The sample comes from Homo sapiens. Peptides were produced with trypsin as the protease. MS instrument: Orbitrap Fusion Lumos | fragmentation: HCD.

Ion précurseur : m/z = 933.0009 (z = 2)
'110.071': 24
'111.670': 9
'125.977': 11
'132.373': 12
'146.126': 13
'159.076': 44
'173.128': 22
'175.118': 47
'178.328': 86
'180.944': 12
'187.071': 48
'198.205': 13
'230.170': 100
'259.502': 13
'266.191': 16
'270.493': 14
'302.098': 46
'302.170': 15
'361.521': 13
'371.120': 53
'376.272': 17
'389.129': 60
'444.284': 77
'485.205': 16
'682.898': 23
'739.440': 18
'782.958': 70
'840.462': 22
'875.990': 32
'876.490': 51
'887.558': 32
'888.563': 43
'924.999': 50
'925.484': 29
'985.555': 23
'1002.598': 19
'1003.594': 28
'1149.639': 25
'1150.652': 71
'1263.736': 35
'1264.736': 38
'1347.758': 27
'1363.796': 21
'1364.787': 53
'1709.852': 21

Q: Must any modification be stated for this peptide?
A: Yes. What should be reported: a TMT 6/10/11-plex tag on K13.

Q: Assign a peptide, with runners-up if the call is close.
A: DADSITLFDVQQK[TMT6plex]R - 0.99

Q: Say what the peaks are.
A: [(159.076, "a2"), (175.118, "y1"), (187.071, "b2"), (230.170, "tag ion"), (302.098, "b3"), (302.170, "int SIT"), (371.120, "b4-18"), (389.129, "b4"), (887.558, "y5"), (985.555, "y6-17"), (1002.598, "y6"), (1149.639, "y7"), (1363.796, "y9")]

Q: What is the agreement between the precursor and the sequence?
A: Calc. m/z 933.0019, error -1.1 ppm.

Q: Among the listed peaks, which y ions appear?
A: y1, y5, y6, y7 and y9.

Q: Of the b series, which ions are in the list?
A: b2, b3 and b4.

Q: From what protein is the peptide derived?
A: Coatomer subunit alpha (COPA, P53621), residues 468 to 481.